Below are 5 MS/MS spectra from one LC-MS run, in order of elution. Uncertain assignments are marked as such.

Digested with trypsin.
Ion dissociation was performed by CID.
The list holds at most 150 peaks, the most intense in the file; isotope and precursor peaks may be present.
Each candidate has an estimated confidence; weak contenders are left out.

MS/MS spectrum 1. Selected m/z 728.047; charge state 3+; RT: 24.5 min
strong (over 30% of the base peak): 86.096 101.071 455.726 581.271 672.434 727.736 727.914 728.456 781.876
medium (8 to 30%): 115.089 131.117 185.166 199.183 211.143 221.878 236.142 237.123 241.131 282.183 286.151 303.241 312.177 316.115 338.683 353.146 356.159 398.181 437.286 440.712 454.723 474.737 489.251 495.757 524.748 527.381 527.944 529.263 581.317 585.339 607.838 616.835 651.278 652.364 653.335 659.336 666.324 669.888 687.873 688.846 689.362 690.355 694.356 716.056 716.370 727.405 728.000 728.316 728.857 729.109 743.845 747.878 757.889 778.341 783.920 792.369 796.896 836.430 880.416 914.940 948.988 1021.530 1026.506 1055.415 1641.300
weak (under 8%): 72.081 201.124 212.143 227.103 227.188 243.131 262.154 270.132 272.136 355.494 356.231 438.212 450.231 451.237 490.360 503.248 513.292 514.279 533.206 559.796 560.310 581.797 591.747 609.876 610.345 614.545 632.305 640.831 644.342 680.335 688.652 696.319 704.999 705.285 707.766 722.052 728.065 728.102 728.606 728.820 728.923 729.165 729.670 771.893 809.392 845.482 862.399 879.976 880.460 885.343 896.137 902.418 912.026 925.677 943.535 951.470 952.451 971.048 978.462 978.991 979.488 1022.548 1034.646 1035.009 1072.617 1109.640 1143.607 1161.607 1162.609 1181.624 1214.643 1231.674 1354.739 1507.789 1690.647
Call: LLQADEHTLPIAADLMTSSR (99%)
What each peak is: 86.096 Imm-L/I, 101.071 Imm-Q, 199.183 a2, 262.154 y2, 282.183 int. PIA, 316.115 int. ADE, 440.712 y8++, 450.231 y4, 454.723 b8++, 559.796 b10++, 581.271 y5, 694.356 y6, 722.052 prec-H2O+++, 747.878 y14-H2O++, 792.369 y7-NH3, 809.392 y7, 862.399 y8-H2O, 880.416 y8, 951.470 y9, 978.462 y18++, 1021.530 b9, 1026.506 y19-NH3++, 1035.009 y19++, 1161.607 y11, 1162.609 y11 M+1, 1214.643 b11-NH3, 1231.674 b11

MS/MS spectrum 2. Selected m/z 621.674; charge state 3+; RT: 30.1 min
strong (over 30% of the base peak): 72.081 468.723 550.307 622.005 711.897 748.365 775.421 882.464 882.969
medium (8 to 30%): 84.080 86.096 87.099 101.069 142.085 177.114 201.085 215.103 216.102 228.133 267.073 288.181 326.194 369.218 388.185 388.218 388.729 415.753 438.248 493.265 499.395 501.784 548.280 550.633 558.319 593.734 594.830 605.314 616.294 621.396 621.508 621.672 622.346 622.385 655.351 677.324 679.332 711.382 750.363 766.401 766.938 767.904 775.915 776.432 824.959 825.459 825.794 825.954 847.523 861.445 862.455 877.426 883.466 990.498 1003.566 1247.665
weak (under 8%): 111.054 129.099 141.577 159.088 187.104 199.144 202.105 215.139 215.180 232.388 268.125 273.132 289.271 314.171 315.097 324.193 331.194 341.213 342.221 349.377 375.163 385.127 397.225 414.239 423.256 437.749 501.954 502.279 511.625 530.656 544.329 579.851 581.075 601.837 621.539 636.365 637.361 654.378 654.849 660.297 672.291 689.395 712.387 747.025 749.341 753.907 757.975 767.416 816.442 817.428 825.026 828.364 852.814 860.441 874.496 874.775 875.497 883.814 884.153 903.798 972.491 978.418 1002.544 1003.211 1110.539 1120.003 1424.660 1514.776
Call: unknown

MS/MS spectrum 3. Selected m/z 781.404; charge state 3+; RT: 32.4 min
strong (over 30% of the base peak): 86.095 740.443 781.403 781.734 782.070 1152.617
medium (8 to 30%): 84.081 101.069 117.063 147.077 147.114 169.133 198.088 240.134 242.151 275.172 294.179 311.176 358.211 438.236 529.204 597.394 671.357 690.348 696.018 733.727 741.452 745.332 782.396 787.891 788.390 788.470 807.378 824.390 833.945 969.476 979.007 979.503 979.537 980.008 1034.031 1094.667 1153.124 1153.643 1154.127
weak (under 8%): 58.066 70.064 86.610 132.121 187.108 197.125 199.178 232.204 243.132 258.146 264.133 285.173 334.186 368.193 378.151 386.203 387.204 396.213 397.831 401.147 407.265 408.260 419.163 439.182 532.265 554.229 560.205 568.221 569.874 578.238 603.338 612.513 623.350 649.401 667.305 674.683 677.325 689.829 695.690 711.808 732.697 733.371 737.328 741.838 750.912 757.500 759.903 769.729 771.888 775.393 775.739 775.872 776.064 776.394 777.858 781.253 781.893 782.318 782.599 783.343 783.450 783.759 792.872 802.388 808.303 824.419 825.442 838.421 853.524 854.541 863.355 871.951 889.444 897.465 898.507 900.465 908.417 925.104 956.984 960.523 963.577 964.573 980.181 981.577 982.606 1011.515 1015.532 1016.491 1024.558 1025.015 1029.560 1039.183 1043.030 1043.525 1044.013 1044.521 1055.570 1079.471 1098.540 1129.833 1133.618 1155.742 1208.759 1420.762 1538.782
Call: GSLQYQFGSELLQLPVHLFK with a potassium ion in place of a proton (+37.956 Da); the site is not settled (90%)
What each peak is: 70.064 Imm-P, 84.081 Imm-K-NH3, 86.095 Imm-L/I, 147.114 y1, 240.134 b3-H2O, 258.146 b3, 294.179 y2, 334.186 int. PVH, 368.193 b4-H2O, 386.203 b4, 387.204 b4 M+1, 407.265 y3, 677.325 b6, 695.690 y17+++, 696.018 y17+++ M+1, 740.443 y6, 741.452 y6 M+1, 750.912 y13-H2O++, 759.903 y13++, 775.393 prec-H2O+++, 775.739 prec-NH3+++, 781.403 prec+++, 781.734 prec+++ M+1, 782.070 prec+++ M+2, 807.378 b7-NH3, 824.390 b7, 824.419 y14-H2O++, 853.524 y7, 897.465 y15++, 979.007 y16++, 979.503 y16++ M+1, 980.008 y16++ M+2, 981.577 y8, 1016.491 b18-NH3++, 1025.015 b18++, 1034.031 y17-H2O++, 1043.030 y17++, 1043.525 y17++ M+1, 1094.667 y9, 1098.540 b19++

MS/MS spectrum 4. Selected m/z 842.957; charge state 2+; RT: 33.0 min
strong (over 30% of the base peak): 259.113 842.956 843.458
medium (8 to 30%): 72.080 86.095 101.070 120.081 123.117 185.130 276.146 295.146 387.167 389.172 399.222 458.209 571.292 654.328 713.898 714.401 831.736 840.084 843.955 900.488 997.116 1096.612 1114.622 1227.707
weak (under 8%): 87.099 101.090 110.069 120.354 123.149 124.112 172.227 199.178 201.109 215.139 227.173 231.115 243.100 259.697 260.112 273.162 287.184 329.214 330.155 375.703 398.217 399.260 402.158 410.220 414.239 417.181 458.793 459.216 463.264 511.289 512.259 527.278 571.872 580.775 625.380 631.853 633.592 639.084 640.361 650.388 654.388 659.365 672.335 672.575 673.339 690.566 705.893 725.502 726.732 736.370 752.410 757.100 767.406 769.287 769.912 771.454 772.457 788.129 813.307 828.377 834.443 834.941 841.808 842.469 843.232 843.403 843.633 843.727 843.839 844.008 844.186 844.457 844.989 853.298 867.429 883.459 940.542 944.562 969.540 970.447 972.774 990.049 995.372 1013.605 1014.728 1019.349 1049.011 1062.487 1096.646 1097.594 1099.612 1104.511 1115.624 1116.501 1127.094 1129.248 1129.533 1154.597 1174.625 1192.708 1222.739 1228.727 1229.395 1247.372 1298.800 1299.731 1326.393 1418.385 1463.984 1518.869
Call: (fo)-MVQAITLEIFLNHK (85%)
What each peak is: 72.080 Imm-V, 86.095 Imm-L/I, 101.070 Imm-Q, 110.069 Imm-H, 120.081 Imm-F, 185.130 int. AI, 215.139 int. IT, 231.115 a2, 259.113 b2, 387.167 b3, 398.217 y3, 399.260 int. AITL, 458.209 b4, 459.216 b4 M+1, 511.289 y4, 512.259 int. FLNH, 571.292 b5, 654.328 b6-H2O, 672.335 b6, 673.339 b6 M+1, 713.898 y12++, 714.401 y12++ M+1, 767.406 b7-H2O, 769.912 b13++, 771.454 y6, 834.443 prec-NH3++, 834.941 prec-NH3++ M+1, 842.956 prec++, 843.458 prec++ M+1, 883.459 y7-NH3, 900.488 y7, 1096.612 y9-H2O, 1097.594 y9-NH3, 1114.622 y9, 1115.624 y9 M+1, 1174.625 b10, 1227.707 y10

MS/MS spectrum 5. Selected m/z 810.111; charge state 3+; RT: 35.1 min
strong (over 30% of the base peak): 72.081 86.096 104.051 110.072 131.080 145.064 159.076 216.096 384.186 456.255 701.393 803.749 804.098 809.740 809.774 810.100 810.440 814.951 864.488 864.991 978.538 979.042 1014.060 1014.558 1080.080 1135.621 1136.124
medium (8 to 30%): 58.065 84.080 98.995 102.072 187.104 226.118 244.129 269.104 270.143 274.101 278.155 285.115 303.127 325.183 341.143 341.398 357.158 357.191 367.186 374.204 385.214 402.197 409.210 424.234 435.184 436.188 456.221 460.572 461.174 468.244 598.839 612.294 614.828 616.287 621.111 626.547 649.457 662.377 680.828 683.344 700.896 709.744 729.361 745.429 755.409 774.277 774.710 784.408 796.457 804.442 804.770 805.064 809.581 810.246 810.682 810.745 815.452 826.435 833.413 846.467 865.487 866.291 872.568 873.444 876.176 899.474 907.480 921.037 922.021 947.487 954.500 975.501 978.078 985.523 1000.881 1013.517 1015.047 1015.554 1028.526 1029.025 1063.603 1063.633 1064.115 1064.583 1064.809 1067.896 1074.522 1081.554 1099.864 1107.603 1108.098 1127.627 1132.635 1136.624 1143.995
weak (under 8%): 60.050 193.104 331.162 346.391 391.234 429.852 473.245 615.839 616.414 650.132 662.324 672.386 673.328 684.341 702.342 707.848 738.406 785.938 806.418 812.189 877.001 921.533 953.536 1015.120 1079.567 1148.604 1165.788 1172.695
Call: SAGSVADLVEVGIRVEGLADVIMK (99%)
What each peak is: 72.081 Imm-V, 84.080 Imm-K-NH3, 86.096 Imm-L/I, 104.051 Imm-M, 131.080 a2, 159.076 b2, 216.096 b3, 226.118 int. GSV-H2O, 244.129 int. GSV, 278.155 y2, 285.115 b4-H2O, 303.127 b4, 374.204 y3-NH3, 384.186 b5-H2O, 391.234 y3, 402.197 b5, 615.839 y11++, 672.386 y12++, 683.344 b8-H2O, 700.896 y13++, 701.393 y13++ M+1, 738.406 y21+++, 804.098 prec-H2O+++, 810.100 prec+++, 810.440 prec+++ M+1, 814.951 y15++, 815.452 y15++ M+1, 846.467 y8, 864.488 y16++, 864.991 y16++ M+1, 865.487 y16++ M+2, 921.037 y17++, 921.533 y17++ M+1, 975.501 y9, 978.538 y18++, 979.042 y18++ M+1, 1014.060 y19++, 1014.558 y19++ M+1, 1028.526 b11, 1063.603 y20++, 1135.621 y22++, 1136.124 y22++ M+1, 1136.624 y22++ M+2